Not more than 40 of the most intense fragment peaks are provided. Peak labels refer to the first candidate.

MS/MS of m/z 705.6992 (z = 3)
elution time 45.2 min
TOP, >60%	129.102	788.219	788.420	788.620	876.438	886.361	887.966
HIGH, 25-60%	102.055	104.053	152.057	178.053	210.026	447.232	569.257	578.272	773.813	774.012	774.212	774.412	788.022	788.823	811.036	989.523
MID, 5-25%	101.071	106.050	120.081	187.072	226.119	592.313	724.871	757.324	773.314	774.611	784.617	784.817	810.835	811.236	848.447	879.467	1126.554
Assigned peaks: {"447.232": "y4", "578.272": "y5", "876.438": "y8", "989.523": "y9", "879.467": "y16^2", "1126.554": "b10", "101.071": "imm. Q", "102.055": "imm. E", "104.053": "imm. M"}
Peptide: DNQLQEGKNVIGLQMGTNR (prob. 90%)
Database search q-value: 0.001; Protein: Transgelin-2 (TAGLN2, P37802); Order not shown by the fragments: D1-Q3, L4-V10, G12-Q14, G16-R19

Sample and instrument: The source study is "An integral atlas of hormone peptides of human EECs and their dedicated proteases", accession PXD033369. The biological material was derived from Homo sapiens. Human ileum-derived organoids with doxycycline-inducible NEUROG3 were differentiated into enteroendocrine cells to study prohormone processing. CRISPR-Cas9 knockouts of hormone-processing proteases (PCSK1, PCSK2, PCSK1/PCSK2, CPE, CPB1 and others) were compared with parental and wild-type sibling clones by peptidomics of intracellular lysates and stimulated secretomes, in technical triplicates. Experimental condition: genotype: PCSK1 and PCSK2 double knockout. Digestion enzyme: trypsin. Recorded on Orbitrap Exploris 480.